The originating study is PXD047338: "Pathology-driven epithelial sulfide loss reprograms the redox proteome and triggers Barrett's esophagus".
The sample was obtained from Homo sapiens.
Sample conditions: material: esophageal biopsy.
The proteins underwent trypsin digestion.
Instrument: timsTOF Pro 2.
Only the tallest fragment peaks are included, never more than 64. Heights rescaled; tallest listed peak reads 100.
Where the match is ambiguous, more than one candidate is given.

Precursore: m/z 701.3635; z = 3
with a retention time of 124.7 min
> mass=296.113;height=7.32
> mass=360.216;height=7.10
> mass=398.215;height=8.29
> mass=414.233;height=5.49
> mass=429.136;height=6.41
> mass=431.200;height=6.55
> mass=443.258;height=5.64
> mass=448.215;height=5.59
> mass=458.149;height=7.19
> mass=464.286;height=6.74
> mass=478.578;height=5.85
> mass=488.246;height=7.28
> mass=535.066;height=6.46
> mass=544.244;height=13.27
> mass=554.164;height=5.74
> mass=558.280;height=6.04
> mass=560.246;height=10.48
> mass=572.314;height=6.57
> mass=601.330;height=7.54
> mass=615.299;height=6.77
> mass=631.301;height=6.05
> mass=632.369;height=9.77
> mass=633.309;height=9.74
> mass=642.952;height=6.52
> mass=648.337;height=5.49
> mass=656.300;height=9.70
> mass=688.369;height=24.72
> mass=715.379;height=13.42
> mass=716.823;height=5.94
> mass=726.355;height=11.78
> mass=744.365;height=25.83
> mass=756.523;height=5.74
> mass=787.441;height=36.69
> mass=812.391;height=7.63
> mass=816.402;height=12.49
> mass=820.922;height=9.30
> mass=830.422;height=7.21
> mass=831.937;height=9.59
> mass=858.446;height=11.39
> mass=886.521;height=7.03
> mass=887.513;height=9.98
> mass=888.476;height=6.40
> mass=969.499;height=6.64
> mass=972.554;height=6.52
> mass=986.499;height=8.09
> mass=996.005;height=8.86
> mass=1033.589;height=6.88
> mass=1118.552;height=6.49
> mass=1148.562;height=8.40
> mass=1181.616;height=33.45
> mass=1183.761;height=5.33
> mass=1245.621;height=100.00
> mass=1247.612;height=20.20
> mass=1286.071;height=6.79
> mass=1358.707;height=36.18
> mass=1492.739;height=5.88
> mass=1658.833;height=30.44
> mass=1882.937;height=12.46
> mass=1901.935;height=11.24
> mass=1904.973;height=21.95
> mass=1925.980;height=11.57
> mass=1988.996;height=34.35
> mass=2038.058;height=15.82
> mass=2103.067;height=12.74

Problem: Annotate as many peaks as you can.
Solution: 1245.62 -> y(11) | 787.44 -> y(7) | 1358.71 -> y(12) | 1989.00 -> y(18) | 1658.83 -> y(15) | 744.37 -> b(7) | 688.37 -> y(6) | 715.38 -> y(13)++ | 726.36 -> b(7)-H2O | 1901.94 -> y(17) | 656.30 -> b(6)-NH3 | 820.92 -> y(15)-H2O++ | 1148.56 -> y(10) | 398.22 -> int(HLF) | 986.50 -> y(18)-NH3++ | 886.52 -> y(8) | 464.29 -> y(4) | 969.50 -> b(18)-H2O++ | 414.23 -> int(TQAL)

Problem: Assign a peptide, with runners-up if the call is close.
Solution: {"ISGWTQALPDM[Oxidation]VVSHLFGK": "99%"}